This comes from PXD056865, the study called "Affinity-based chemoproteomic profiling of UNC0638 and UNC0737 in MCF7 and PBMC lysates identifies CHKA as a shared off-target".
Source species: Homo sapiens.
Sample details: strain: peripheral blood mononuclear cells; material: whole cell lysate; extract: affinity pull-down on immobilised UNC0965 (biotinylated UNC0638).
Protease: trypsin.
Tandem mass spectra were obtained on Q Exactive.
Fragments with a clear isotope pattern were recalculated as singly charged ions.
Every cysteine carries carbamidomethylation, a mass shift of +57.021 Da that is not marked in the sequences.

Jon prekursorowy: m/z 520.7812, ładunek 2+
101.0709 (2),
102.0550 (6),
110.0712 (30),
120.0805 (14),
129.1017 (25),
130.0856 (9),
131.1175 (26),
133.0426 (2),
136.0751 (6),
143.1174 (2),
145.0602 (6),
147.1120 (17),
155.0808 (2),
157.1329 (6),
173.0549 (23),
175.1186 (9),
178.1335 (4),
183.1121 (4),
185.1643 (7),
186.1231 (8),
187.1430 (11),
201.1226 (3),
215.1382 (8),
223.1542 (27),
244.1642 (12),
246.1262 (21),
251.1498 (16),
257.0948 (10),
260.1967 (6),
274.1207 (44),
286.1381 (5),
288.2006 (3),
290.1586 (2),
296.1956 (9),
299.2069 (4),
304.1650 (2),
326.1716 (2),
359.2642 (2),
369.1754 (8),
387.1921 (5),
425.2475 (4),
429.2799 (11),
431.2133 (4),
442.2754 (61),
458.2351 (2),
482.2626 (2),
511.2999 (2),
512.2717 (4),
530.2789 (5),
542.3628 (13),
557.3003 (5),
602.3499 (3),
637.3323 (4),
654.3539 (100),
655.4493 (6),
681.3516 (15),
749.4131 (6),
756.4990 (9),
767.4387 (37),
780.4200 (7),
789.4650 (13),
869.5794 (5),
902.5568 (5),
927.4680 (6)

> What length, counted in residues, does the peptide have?
The peptide has 9 residues.

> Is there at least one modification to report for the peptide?
No reportable modification.

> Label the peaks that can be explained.
y1 +R = 175.1186, y2 +L = 288.2006, y4 +GP = 442.2754, y5 +D = 557.3003, y6 +P = 654.3539, y7 +L = 767.4387, y8 +C = 927.4680, b2 +LC = 274.1207, y4-NH3 = 425.2475, y6-NH3 = 637.3323, a2 = 246.1262, int DG-CO = 145.0602, int GP = 155.0808, int DG = 173.0549, int LPD = 326.1716, imm C(cam) = 133.0426

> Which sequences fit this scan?
LCLPDGPLR
Match probability: 0.99
Other possibilities: none close